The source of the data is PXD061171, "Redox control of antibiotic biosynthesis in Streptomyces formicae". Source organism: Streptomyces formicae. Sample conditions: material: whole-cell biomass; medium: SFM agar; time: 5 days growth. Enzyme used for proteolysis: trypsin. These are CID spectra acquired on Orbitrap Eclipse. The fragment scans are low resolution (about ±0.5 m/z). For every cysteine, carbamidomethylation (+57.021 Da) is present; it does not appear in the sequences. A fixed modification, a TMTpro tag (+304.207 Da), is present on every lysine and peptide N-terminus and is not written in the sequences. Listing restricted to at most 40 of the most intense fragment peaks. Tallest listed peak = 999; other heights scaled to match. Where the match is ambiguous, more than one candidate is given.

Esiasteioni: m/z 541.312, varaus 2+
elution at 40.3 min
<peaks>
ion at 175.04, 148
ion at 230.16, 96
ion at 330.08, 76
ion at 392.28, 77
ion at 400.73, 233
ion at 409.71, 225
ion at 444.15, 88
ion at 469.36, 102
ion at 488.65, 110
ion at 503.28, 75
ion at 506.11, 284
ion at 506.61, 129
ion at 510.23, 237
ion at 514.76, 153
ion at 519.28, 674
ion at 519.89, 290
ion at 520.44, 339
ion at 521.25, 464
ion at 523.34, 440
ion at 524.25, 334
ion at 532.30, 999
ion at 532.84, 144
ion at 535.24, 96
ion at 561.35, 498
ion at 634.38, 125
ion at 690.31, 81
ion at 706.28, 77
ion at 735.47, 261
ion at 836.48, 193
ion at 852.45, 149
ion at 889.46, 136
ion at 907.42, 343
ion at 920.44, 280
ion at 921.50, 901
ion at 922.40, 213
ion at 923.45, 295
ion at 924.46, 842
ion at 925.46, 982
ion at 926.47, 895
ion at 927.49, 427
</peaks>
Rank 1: SELTTAR
Posterior probability: 0.99
Molecular formula: C39[13C]7H81N11[15N]2O16
Calculated monoisotopic mass: 1080.6100 Da
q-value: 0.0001
Source protein: DNA double-strand break repair Rad50 ATPase (KY5_6483, A0A291QIF9)
Protein positions: 223-229
Species: Streptomyces formicae
What each peak is: 175.04: y1, 330.08: y3-NH3, 392.28: b1, 503.28: b2-H2O, 521.25: b2, 532.30: prec-H2O++, 561.35: y5, 634.38: b3, 690.31: y6, 735.47: b4, 836.48: b5, 889.46: b6-H2O, 907.42: b6